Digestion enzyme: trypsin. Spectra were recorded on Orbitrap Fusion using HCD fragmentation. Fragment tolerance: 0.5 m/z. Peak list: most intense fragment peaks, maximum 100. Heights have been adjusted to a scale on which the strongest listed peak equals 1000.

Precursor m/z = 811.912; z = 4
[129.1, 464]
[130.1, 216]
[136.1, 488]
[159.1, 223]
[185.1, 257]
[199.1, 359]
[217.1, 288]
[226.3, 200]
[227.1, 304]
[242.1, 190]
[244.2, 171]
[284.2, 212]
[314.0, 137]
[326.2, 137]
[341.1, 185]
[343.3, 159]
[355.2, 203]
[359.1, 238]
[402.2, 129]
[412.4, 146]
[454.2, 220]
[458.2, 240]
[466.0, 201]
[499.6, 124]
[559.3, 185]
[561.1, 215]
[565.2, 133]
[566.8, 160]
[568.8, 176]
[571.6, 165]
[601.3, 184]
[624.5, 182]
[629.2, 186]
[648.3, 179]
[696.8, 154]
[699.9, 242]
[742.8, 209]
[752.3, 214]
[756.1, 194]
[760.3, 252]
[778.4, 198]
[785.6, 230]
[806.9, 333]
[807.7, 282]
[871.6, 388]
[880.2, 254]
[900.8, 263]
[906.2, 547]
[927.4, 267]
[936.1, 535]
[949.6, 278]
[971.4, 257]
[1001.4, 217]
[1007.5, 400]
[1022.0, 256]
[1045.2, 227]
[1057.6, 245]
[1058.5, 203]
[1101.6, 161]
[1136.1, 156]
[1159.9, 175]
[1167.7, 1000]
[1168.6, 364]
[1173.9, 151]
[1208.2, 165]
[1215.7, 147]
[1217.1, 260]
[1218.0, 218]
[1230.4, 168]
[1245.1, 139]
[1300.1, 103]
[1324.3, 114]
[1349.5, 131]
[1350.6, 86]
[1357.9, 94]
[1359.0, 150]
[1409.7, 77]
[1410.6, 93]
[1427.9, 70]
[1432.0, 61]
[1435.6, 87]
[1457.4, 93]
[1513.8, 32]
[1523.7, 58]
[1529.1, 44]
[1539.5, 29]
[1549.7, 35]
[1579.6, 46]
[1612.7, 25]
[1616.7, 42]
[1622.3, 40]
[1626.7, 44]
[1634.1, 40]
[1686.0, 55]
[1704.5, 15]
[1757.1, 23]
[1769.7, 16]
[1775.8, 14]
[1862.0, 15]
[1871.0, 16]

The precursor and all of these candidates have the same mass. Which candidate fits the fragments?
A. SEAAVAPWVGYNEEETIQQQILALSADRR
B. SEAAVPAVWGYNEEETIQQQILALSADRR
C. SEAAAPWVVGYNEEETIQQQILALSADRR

Candidate A: SEAAVAPWVGYNEEETIQQQILALSADRR. Matched b and y ions by option: 19 for A, 16 for B and 16 for C.

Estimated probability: 99%
Fragment annotation: 1167.7 [y(20)^2], 906.2 [y(23)^3], 936.1 [y(16)^2], 136.1 [imm(Y)], 871.6 [y(15)^2], 199.1 [b(2)-H2O], 806.9 [y(14)^2], 217.1 [b(2)], 1217.1 [y(21)^2], 1057.6 [y(18)^2], 458.2 [b(5)], 359.1 [b(4)], 159.1 [imm(W)], 752.3 [b(14)^2], 341.1 [b(4)-H2O], 624.5 [y(16)^3], 1208.2 [y(21)-H2O^2], 1359.0 [y(23)^2], 1579.6 [y(28)^2], 1612.7 [y(14)], 1871.0 [y(16)]